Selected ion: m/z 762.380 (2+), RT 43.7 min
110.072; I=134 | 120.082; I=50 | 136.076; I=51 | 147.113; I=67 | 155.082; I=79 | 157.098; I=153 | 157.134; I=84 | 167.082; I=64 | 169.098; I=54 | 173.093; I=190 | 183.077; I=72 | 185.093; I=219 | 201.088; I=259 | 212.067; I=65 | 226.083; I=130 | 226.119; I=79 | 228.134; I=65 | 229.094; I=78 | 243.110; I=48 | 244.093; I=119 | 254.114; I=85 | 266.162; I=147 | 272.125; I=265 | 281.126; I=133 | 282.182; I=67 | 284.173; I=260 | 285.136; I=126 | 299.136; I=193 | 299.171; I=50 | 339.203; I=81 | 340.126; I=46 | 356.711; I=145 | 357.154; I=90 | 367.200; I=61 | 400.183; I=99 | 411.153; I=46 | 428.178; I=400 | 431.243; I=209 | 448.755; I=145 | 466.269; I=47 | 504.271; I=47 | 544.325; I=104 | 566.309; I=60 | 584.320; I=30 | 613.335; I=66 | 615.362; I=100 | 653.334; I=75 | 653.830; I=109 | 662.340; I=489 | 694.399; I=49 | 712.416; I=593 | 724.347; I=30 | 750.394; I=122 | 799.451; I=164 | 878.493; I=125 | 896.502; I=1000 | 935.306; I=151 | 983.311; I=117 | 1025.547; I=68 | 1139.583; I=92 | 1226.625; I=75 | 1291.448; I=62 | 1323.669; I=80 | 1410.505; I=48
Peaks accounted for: 110.072 imm(H) | 120.082 imm(F) | 147.113 y1 | 157.098 PS-CO internal | 167.082 PS-H2O internal | 169.098 PA internal | 173.093 a2 | 183.077 b2-H2O | 185.093 PS internal | 201.088 b2 | 226.083 NE-H2O internal | 244.093 NE internal | 266.162 y2-H2O | 281.126 PSN-H2O internal | 282.182 PAL internal | 284.173 y2 | 285.136 FH internal | 299.136 PSN internal | 428.178 EPSN internal | 431.243 y3 | 448.755 y8++ | 466.269 PSPAL internal | 504.271 y9-H2O++ | 544.325 y4 | 566.309 PALFH internal | 613.335 PSPALF internal | 615.362 y5 | 653.334 y12-H2O++ | 653.830 y12-NH3++ | 662.340 y12++ | 712.416 y6 | 799.451 y7 | 878.493 y8-H2O | 896.502 y8 | 1025.547 y9 | 1139.583 y10 | 1226.625 y11 | 1323.669 y12
Call: AEPSNEPSPALFHK
Estimated confidence: very strong, 99%
Competing matches: -
Modifications: none
Elemental formula: C68H102N18O22
Calculated mass: 1522.7416 Da
Bond coverage: 12 of 13
Protein match: Histone-lysine N-methyltransferase SMYD1 (SMYD1, Q8NB12)
Protein's organism: Homo sapiens
Observed mass: 1522.745 Da

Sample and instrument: The biological material was derived from Homo sapiens. Method used for fragmentation: HCD.